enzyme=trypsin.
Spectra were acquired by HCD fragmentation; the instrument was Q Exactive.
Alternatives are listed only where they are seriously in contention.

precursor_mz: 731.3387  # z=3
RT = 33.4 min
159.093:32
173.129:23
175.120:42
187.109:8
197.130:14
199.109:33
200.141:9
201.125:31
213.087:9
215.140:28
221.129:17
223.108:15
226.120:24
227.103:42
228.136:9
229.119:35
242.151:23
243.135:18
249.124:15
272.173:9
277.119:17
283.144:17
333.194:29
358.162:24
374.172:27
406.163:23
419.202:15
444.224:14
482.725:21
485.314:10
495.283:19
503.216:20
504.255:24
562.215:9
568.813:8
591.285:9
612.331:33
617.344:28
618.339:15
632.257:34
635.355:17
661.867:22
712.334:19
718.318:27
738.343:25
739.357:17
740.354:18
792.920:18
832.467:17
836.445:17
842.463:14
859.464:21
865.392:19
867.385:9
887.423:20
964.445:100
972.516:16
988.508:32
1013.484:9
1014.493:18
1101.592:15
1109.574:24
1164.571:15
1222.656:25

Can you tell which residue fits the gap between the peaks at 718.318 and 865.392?
The gap equals 147.074 and corresponds to phenylalanine (F), which has a residue mass of 147.068.

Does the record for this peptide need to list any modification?
Yes, it is modified: oxidation on M5.

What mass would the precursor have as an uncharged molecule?
A neutral mass of 2190.994 Da follows from (m/z − 1.00728) × 3.

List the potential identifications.
NKQEM(ox)AFYSLPEFEEWK
Estimated confidence: 99%

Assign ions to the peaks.
mz,ion
159.093,imm W
223.108,y3-NH3++
226.120,b2-NH3
333.194,y2
374.172,PEF internal
406.163,EFE internal
444.224,y3-H2O
482.725,y7++
503.216,PEFE internal
591.285,y4
632.257,PEFEE internal
718.318,b6
738.343,y5
865.392,b7
867.385,y6
964.445,y7
1164.571,y9

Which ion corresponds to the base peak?
The peak at m/z 964.445 belongs to y7, i.e. the last 7 residues (PEFEEWK), charge 1+.